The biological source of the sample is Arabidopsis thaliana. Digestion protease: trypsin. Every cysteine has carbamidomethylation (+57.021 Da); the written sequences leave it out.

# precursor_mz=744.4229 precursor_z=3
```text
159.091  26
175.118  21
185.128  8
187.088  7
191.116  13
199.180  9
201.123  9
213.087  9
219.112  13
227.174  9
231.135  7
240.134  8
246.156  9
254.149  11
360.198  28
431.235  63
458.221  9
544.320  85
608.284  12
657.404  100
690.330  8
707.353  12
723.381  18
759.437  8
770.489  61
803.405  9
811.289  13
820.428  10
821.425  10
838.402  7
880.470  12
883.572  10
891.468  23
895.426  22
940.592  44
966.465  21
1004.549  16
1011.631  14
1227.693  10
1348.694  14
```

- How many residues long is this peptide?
  Peptide length = 21 residues.

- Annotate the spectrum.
  y1 +R 175.118; y2 +A 246.156; y3 +N 360.198; y4 +A 431.235; y5 +L 544.320; y6 +L 657.404; y7 +L 770.489; y8 +L 883.572; y9 +G 940.592; y10 +A 1011.631; y12 +SE 1227.693; b2 +AF 219.112; b5 +FNQ 608.284; b6 +V 707.353; b7 +I 820.428; b8 +A 891.468; b9 +L 1004.549; b13 1348.694; b6-NH3 690.330; b7-NH3 803.405; a2 191.116; internal IA 185.128; internal LL-CO 199.180; internal LS 201.123; internal LL 227.174; b7 isotope 821.425

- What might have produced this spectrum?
  AFFNQVIALSEAGLLLLANAR
Match probability: 0.99
Lower-ranked matches: none found

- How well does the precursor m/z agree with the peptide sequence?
  theoretical_mz=744.4231; error=-0.2 ppm.